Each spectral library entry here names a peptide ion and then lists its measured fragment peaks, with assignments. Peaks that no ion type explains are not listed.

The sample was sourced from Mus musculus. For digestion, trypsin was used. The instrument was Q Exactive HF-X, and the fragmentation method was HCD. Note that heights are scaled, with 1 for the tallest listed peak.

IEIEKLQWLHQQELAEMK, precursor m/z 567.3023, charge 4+
159.092	0.13 <imm W>
215.140	1.00 <a2>
243.134	0.51 <b2>
278.154	0.46 <y2>
478.235	0.11 <y4>
557.275	0.23 <y9^2>
827.425	0.21 <y13^2>
891.475	0.21 <y14^2>
955.988	0.10 <y15^2>
976.475	0.13 <y8>
1040.563	0.05 <b8>
1113.535	0.16 <y9>
1226.629	0.08 <y10>
1412.718	0.04 <y11>
Match confidence: secure